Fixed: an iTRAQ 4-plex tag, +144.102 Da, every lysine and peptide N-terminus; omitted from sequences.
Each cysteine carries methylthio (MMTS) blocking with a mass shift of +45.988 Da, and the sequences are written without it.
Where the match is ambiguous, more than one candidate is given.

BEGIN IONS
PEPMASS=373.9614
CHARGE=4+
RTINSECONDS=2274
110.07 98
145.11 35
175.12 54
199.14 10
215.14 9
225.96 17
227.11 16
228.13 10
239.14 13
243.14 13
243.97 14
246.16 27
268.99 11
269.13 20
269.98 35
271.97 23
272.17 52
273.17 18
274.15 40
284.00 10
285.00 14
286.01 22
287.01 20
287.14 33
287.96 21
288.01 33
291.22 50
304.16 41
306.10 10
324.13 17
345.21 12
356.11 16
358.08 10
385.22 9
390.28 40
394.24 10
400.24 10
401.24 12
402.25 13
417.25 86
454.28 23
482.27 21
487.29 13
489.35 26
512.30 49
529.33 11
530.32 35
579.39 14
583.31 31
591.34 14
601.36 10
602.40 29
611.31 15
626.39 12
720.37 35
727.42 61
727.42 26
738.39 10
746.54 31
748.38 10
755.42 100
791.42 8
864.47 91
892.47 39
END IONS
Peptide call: EVRPEHAIIER
Confidence: 0.99
Elemental formula: C62[13C]3H109N20[15N]O19
Mass error: -7.7 ppm
Explained intensity: 42%
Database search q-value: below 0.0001
Protein match: PhoH family protein (DN052_01055, A0A2W1KQU8)
Taxon: Acidithiobacillus ferrooxidans
Neutral mass: 1491.816 Da
Order taken from the database: V2-R3
Peak identities: 110.07 -> immonium H, 145.11 -> whole tag, 175.12 -> y1, 246.16 -> a1, 274.15 -> b1, 287.14 -> y2-NH3, 304.16 -> y2, 417.25 -> y3, 482.27 -> b7^2, 512.30 -> b3-NH3, 529.33 -> b3, 530.32 -> y4, 601.36 -> y5, 626.39 -> b4, 727.42 -> a5, 738.39 -> b5-NH3, 755.42 -> b5, 892.47 -> b6

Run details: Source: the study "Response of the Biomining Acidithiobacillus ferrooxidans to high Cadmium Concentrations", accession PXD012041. Source organism: Acidithiobacillus ferrooxidans ATCC 53993. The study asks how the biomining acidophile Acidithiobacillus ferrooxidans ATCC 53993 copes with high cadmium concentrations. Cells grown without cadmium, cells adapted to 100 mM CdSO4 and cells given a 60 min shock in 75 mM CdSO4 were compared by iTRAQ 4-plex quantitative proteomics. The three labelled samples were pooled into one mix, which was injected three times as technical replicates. Experimental condition: strain: ATCC 53993; material: cells; itraq mix: control (114), adapted to 100 mM CdSO4 (115), 60 min shock in 75 mM CdSO4 (116). The protease here was trypsin. The peptides were measured on TripleTOF 5600.